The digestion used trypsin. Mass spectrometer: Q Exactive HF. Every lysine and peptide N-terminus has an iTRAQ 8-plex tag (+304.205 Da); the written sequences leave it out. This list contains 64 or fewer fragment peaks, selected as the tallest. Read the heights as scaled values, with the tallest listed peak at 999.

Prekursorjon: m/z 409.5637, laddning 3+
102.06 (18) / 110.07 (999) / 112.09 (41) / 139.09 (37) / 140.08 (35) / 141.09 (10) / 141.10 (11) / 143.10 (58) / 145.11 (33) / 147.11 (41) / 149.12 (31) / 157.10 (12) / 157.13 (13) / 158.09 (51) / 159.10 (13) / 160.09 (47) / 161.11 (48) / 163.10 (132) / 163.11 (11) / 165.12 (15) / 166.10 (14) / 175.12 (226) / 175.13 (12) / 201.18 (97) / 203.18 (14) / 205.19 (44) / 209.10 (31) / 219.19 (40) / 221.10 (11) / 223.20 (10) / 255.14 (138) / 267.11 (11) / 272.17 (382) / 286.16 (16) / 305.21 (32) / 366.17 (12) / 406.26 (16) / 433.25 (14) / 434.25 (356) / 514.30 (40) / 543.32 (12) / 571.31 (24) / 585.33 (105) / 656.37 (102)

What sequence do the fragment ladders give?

The precursor sits at m/z 409.5637 with charge 3+, so the neutral mass is 1225.669 Da.

y series, reading in from the C-terminus, initial value water plus a proton (19.018):
y1 175.12: +156.10 = R
y2 272.17: +97.05 = P
y4 514.30: +242.13 = a gap consistent with E + L/I
y5 585.33: +71.03 = A
y6 656.37: +71.04 = A
What is left from the last y ion to MH+: 570.31 = a gap consistent with E + H, after taking off the terminal +304.21

b fragments, read from the N-terminus, starting with one proton (1.007):
b1 434.25: +433.24 = E with the terminal +304.21
b2 571.31: +137.06 = H

Partial sequence: EHAA[242.13]PR.

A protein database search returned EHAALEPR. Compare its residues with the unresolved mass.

242.13: LE, 242.127 by calculation
Its calculated mass is 1225.672 Da, and the precursor gives 1225.669.

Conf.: 99%
Identified fragments:
175.12	y1
272.17	y2
514.30	y4
585.33	y5
656.37	y6
434.25	b1
571.31	b2
286.16	b2++
158.09	y1-NH3
255.14	y2-NH3
406.26	a1
543.32	a2
209.10	internal HA
102.06	immonium E
110.07	immonium H
112.09	immonium R-NH3
305.21	intact tag